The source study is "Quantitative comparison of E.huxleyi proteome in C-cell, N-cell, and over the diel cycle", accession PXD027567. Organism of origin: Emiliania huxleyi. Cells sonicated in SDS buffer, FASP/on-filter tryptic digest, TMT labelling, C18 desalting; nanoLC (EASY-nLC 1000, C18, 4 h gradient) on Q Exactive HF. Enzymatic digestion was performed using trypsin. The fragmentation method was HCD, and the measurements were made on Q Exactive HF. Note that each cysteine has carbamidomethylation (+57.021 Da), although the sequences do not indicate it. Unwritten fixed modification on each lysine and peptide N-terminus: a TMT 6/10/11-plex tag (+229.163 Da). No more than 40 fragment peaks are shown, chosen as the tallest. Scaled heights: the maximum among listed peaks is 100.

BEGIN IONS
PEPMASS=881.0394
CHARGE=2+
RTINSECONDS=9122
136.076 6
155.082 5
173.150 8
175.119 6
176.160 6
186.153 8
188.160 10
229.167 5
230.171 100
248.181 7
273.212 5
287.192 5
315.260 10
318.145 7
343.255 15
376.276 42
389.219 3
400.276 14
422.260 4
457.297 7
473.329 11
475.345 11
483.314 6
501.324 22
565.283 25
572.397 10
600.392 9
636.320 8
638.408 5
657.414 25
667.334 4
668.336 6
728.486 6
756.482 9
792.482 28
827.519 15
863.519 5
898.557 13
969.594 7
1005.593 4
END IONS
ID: LGTVGVAAAPGYVK - 0.99
Modifications: only the fixed ones
Elemental formula: C76[13C]8H139N17[15N]2O21
Error: +2.3 ppm
Organism: Emiliania huxleyi
Annotated peaks: 136.076 Y immonium, 155.082 internal-PG, 230.171 cleaved tag, 315.260 a1+, 318.145 internal-PGY, 343.255 b1+, 376.276 y1+, 400.276 b2+, 473.329 a3+, 475.345 y2+, 483.314 b3-H2O+, 501.324 b3+, 572.397 a4+, 600.392 b4+, 638.408 y3+, 657.414 b5+, 728.486 a6+, 756.482 b6+, 792.482 y5+, 827.519 b7+, 863.519 y6+, 898.557 b8+, 969.594 b9+, 1005.593 y8+